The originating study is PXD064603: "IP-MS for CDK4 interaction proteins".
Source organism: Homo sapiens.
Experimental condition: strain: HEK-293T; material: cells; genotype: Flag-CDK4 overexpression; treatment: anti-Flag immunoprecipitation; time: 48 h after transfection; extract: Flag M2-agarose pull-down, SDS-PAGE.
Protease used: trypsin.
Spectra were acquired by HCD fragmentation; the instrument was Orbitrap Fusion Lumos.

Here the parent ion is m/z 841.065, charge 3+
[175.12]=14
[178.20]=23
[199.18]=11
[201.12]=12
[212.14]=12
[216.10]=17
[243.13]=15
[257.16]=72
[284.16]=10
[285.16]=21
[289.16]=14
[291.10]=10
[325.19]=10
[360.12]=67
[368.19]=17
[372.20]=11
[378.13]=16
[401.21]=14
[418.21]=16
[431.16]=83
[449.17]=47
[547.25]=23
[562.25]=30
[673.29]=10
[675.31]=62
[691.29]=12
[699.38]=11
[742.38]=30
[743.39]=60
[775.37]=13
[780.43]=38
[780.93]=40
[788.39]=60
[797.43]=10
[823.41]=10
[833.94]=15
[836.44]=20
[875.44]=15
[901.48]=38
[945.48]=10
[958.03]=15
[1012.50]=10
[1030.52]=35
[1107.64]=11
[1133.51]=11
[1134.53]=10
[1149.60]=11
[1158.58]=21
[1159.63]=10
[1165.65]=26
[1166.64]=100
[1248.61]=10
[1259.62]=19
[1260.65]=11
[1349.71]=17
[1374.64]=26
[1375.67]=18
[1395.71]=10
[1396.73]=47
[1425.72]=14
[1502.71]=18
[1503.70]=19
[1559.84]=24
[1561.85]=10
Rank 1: (fo)-DFSALESQLQDTQELLQEENR
Chance of being right: 0.90
Chemical formula: C105H165N29O43 | Intensity explained: 44% | Cleavages seen: 17 of 20 | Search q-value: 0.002 | Protein match: Myosin-9 (MYH9, P35579) | Position in protein: 1302-1322 | Residues the ladder does not order: D1-F2, S7-L9
Assignments:
175.12	y1
216.10	internal SQ
243.13	internal LE
289.16	y2
291.10	b2
360.12	b3-H2O
378.13	b3
418.21	y3
431.16	b4-H2O
449.17	b4
547.25	y4
562.25	b5
673.29	b6-H2O
675.31	y5
691.29	b6
788.39	y6
901.48	y7
1012.50	y8-H2O
1030.52	y8
1158.58	y9
1259.62	y10
1374.64	y11
1502.71	y12